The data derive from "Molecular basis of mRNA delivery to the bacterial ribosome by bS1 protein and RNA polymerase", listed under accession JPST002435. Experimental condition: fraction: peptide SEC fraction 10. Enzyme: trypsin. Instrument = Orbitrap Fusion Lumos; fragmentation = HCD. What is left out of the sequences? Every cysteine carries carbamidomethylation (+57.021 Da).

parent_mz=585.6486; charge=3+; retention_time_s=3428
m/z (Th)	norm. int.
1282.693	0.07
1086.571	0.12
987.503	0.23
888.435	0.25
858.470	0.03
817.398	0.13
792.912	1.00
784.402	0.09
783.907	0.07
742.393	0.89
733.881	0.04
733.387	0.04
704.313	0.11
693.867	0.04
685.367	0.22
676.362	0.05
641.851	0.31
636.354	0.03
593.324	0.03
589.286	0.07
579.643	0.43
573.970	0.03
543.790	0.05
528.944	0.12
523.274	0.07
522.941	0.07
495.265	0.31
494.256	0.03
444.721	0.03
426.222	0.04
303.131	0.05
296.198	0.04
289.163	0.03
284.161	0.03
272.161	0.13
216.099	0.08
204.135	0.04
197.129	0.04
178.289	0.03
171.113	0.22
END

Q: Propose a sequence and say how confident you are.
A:
1) AVTNSPVVVALDYHNR	near certain

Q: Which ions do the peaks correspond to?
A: y14++ (792.912); y13++ (742.393); p-H2O+++ (579.643); y11++ (641.851); y13+++ (495.265); y7+ (888.435); y8+ (987.503); b2+ (171.113); y12++ (685.367); b3+ (272.161); y6+ (817.398); y9+ (1086.571); y14+++ (528.944); y5+ (704.313); y14-NH3++ (784.402); internal TN (216.099); y4+ (589.286); y11+ (1282.693); y14-H2O++ (783.907); y12-H2O++ (676.362); y9++ (543.790); internal TNS (303.131); internal PVV (296.198); b14++ (733.881); y13-H2O++ (733.387); internal PV (197.129); y3+ (426.222); y2+ (289.163); y8++ (494.256); y10++ (593.324); y7++ (444.721); internal SPV (284.161)